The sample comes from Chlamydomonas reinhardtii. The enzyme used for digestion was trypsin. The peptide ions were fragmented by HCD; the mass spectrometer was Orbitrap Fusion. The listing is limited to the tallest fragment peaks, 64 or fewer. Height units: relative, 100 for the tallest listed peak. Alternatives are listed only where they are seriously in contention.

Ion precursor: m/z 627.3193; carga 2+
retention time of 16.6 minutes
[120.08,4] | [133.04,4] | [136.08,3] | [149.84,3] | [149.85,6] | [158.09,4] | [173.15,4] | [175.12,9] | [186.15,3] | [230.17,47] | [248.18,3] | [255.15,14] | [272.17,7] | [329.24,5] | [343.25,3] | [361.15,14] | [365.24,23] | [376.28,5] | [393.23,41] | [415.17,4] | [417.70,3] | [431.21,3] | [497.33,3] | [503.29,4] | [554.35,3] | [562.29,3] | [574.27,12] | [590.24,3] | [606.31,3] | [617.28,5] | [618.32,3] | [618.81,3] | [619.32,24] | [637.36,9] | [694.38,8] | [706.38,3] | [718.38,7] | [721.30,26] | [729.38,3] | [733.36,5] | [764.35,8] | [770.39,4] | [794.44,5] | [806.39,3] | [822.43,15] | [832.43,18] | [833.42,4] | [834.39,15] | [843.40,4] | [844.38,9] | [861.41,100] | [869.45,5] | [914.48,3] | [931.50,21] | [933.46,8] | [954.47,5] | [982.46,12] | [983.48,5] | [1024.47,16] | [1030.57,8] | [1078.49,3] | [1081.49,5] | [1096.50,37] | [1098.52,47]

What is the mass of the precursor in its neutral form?
By the relation M = (m/z − 1.00728) × 2, M is 1252.624 Da.

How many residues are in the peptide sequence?
Length: 8 residues.

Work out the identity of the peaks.
- y1, 175.12
- y2, 272.17
- y5, 617.28
- y6, 764.35
- y7, 861.41
- y7++, 431.21
- b1, 393.23
- b3, 637.36
- b4, 694.38
- b5, 822.43
- b6, 982.46
- y1-NH3, 158.09
- y2-NH3, 255.15
- y3-NH3, 415.17
- y7-NH3, 844.38
- a1, 365.24
- a5, 794.44
- a6, 954.47
- p-H2O++, 618.32
- int(PFGQC(cam)), 590.24
- imm. F, 120.08
- imm. C(cam), 133.04
- imm. Y, 136.08
- tag ion, 230.17

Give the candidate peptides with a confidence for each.
(tmt)-YPFGQC(cam)PR
Probability: 99%

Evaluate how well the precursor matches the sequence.
Computed m/z 627.3186, giving +1.2 ppm error.

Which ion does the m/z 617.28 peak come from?
At m/z 617.28 the ion is y5, which denotes the last 5 residues (GQCPR), charge 1+.

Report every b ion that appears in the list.
b1, b3, b4, b5 and b6.

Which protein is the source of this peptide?
glutathione transferase (CHLRE_17g742300v5, A0A2K3CRU8), residues 46 to 53; the same sequence is also encoded elsewhere (other genes: 1).